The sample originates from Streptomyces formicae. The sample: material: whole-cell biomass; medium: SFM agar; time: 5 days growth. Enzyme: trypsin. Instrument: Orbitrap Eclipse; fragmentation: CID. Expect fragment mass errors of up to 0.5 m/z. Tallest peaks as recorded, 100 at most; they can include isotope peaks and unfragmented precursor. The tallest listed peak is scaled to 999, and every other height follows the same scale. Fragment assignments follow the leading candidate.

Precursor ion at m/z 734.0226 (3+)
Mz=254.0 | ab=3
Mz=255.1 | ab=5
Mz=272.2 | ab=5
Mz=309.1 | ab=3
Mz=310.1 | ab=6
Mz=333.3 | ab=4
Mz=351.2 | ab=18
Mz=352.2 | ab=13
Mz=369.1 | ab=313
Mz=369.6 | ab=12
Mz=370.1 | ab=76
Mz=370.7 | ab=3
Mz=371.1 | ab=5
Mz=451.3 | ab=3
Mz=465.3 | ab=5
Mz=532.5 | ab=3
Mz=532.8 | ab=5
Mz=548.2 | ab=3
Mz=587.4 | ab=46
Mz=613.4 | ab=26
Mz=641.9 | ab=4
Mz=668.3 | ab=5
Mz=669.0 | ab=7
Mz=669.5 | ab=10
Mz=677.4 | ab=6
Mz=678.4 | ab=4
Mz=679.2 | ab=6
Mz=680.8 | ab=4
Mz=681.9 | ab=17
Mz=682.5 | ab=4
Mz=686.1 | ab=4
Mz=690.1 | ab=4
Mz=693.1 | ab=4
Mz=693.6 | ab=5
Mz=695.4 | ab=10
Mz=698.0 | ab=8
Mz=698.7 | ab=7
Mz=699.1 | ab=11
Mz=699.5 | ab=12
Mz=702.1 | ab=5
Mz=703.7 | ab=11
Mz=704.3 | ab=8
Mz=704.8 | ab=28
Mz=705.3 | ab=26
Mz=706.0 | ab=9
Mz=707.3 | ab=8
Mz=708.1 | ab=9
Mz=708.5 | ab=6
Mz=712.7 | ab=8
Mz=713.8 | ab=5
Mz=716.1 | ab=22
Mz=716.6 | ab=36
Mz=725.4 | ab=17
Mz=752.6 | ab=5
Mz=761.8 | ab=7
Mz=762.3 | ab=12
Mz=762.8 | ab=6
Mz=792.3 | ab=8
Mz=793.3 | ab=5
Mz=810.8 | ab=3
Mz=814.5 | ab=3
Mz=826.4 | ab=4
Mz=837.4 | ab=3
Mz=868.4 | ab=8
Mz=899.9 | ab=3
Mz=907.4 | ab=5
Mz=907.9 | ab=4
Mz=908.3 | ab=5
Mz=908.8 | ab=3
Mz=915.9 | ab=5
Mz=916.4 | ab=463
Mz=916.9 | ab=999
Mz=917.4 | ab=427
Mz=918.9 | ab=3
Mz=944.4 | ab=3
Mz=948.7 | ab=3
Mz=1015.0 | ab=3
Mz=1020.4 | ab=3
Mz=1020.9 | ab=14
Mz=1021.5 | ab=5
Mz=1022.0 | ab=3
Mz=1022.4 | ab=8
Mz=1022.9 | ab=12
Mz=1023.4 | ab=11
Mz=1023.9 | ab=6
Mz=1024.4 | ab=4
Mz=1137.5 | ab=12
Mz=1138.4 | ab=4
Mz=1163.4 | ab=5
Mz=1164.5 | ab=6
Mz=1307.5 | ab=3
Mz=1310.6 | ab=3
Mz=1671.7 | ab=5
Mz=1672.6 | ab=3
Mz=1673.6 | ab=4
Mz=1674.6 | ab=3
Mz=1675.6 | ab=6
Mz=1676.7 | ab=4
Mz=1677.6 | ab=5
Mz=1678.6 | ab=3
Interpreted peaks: 369.1 is y3, 704.8 is b10^2, 916.9 is b14^2
Hits: {"[TMTpro]-C[Carbamidomethyl]GFPAGQDRDNPPDPPR": "90%"}
Modifications: a TMTpro tag on the N-terminus and carbamidomethylation on C1; Intensity explained: 45%; Bonds covered: 2 of 16; Precursor neutral mass: 2199.046 Da